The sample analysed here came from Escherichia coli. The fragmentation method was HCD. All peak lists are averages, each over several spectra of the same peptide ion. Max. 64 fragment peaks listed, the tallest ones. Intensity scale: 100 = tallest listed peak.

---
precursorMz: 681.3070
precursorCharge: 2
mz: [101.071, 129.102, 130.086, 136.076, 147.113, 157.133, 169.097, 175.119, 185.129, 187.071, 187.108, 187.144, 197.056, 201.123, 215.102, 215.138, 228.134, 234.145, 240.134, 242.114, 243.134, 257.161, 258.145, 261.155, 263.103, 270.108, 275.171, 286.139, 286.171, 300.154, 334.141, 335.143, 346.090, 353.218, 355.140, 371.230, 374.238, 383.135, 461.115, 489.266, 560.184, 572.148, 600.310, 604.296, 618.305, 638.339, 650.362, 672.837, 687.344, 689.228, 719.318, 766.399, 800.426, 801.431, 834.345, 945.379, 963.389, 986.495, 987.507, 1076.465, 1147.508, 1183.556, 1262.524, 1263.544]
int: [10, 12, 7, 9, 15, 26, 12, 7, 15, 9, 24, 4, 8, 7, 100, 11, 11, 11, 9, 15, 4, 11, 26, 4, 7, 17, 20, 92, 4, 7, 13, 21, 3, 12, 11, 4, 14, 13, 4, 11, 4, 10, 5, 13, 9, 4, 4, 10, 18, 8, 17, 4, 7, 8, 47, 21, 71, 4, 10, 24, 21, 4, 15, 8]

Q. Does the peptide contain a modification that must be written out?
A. No modification to report.

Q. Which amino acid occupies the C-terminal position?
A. Lysine, K.

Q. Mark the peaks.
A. 147.113 [y1], 275.171 [y2], 374.238 [y3], 489.266 [y4], 604.296 [y5], 719.318 [y6], 834.345 [y7], 963.389 [y8], 1076.465 [y9], 1147.508 [y10], 215.102 [b2], 286.139 [b3], 129.102 [y1-H2O], 130.086 [y1-NH3], 257.161 [y2-H2O], 945.379 [y8-H2O], 187.108 [a2], 258.145 [a3], 157.133 [int(AL-CO)], 185.129 [int(AL)], 187.071 [int(DA)], 215.138 [int(LE-CO)], 228.134 [int(VQ)], 243.134 [int(LE)], 300.154 [int(DAL)], 346.090 [int(DDD)], 461.115 [int(DDDD)], 101.071 [imm(Q)]

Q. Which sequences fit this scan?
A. VDALEDDDDVQK
Estimated probability: 99%